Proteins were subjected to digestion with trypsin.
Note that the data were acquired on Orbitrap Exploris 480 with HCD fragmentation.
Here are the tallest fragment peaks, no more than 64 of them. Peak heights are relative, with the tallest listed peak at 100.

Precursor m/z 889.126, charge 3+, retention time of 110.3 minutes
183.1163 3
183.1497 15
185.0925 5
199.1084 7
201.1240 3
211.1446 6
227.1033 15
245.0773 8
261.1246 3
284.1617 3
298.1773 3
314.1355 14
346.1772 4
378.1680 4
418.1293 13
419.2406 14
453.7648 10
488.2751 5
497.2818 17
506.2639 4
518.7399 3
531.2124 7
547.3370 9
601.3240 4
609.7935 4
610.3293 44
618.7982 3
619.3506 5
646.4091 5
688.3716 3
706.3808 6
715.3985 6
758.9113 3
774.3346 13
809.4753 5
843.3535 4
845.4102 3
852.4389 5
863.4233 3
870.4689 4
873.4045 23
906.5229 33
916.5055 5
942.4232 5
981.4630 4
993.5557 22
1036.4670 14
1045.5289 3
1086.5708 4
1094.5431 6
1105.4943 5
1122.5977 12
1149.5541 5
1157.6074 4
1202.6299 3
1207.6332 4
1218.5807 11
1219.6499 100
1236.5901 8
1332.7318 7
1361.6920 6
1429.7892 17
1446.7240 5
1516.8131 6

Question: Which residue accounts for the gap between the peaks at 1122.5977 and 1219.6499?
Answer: That is a gap of 97.0522, so it matches proline (P) (residue mass 97.0528).

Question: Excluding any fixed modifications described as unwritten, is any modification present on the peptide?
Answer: Yes, record acetylation on the N-terminus.

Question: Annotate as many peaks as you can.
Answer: [(1219.6499, "y(10)"), (610.3293, "y(10)^2"), (906.5229, "y(7)"), (873.4045, "b(7)"), (993.5557, "y(8)"), (1429.7892, "y(12)"), (497.2818, "y(8)^2"), (183.1497, "int. PL-28"), (227.1033, "int. PE"), (1036.4670, "b(8)"), (419.2406, "y(3)"), (314.1355, "int. PES"), (418.1293, "b(3)"), (774.3346, "b(6)"), (1122.5977, "y(9)"), (1218.5807, "b(10)-18"), (453.7648, "y(7)^2"), (547.3370, "y(4)"), (245.0773, "int. ED"), (1236.5901, "b(10)"), (531.2124, "b(4)"), (199.1084, "int. PE-28"), (1332.7318, "y(11)"), (211.1446, "int. PL"), (1516.8131, "y(13)"), (715.3985, "y(12)^2"), (185.0925, "int. SP"), (646.4091, "y(5)"), (1149.5541, "b(9)"), (809.4753, "y(6)"), (488.2751, "y(8)-18^2"), (1446.7240, "b(12)"), (506.2639, "int. KDVY"), (609.7935, "b(10)-18^2"), (601.3240, "y(10)-18^2"), (378.1680, "int. DVY"), (1202.6299, "y(10)-17"), (758.9113, "y(13)^2"), (618.7982, "b(10)^2"), (845.4102, "a(7)"), (298.1773, "int. LSP"), (201.1240, "int. LS"), (518.7399, "b(8)^2"), (261.1246, "int. PY")]

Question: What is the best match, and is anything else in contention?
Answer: [Acetyl]-MEDLKDVYLSPLPESPYVKPFR 99%

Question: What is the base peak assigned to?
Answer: Identity of m/z 1219.6499: y(10) - the last 10 residues (PESPYVKPFR), charge 1+.

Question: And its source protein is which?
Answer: Uridine diphosphate glucose pyrophosphatase NUDT14 (101741144, A0A8R2M7W0), residues 1 to 22.